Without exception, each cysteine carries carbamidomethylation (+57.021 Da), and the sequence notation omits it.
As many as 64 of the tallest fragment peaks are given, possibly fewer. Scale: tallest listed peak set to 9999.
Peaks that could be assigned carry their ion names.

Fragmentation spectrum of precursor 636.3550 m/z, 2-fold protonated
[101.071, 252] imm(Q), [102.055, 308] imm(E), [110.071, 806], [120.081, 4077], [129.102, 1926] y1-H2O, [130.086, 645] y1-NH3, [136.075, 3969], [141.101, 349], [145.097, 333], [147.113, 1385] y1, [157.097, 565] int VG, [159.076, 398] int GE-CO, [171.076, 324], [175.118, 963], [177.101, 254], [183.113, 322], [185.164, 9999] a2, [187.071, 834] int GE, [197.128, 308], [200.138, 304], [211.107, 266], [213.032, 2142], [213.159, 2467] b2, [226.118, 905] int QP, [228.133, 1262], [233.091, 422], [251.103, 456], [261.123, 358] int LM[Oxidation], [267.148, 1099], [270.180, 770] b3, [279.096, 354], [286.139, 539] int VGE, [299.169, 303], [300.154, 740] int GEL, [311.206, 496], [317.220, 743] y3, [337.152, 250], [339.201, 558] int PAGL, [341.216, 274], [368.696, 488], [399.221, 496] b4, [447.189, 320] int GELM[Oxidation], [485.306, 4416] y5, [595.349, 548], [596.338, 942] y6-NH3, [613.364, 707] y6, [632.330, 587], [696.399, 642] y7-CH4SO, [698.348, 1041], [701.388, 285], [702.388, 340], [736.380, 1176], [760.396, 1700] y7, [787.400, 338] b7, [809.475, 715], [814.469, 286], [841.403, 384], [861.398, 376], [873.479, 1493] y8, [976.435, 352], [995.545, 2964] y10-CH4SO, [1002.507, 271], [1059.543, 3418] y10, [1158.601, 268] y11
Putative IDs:
- IVGELM[Oxidation]QPAGLK [very high, 99%]
Modified residues: oxidation on M6
Molecular formula: C56H98N14O17S
Theoretical neutral mass: 1270.6955 Da
Error: -0.0 ppm
Explained intensity: 61%
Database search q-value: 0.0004
Source protein: Squalene monooxygenase (DASC09_031670, A0AAV5QMT2)
Residues: 49-60
Neutral mass: 1270.695 Da
Residues the ladder does not order: P8-A9, G10-L11

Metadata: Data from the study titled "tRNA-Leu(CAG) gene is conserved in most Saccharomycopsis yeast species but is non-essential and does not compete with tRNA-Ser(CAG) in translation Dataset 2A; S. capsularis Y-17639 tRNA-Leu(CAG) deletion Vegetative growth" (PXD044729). Sample: Saccharomycopsis capsularis. The study asks whether the conserved tRNA-Leu(CAG) gene in Saccharomycopsis yeasts, which translate CUG as serine, contributes to leucine translation at CUG codons. This dataset covers proteomics of an S. capsularis strain with the single tRNA-Leu(CAG) gene deleted, grown vegetatively, to check the amino acid identity at CUG sites. Experimental condition: strain: NRRL Y-17639; genotype: tRNA-Leu(CAG) deletion; material: cells; medium: YPD agar; time: 3 days vegetative growth. Protease used: trypsin. The mass spectrometer used for acquisition was Q Exactive. Peaks come from MaxQuant's processed lists, in which most multiply charged fragments are given as 1+.